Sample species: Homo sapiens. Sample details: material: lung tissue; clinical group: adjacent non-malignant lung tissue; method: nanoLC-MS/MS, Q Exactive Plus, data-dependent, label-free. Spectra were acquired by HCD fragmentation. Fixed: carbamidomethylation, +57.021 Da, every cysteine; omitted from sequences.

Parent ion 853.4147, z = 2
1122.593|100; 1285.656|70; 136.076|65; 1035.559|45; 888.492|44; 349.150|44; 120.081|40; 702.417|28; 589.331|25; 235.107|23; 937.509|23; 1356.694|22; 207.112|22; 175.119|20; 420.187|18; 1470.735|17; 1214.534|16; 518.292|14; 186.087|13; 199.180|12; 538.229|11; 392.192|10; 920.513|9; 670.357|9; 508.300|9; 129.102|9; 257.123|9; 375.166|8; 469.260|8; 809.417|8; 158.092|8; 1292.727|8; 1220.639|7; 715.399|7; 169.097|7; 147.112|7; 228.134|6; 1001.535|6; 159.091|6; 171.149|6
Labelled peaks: y1 +R at 175.119 | y4 +TIE at 518.292 | y5 +A at 589.331 | y6 +L at 702.417 | y7 +W at 888.492 | y8 +F at 1035.559 | y9 +S at 1122.593 | y10 +Y at 1285.656 | y11 +A at 1356.694 | y12 +N at 1470.735 | b2 +YA at 235.107 | b3 +N at 349.150 | b4 +A at 420.187 | y1-NH3 at 158.092 | a2 at 207.112 | a4 at 392.192 | internal AN at 186.087 | internal ANA at 257.123 | imm F at 120.081 | imm Y at 136.076 | imm W at 159.091
Proposed peptide: YANAYSFWLATIER at M+1 - high
PTMs: none | Share of listed intensity explained: 78% | Bond coverage: 10 of 13 | Protein's organism: Homo sapiens | Measured neutral mass: 1704.815 Da (M+1 peak) | Residues whose order the peaks leave open: Y1-A2, T11-E13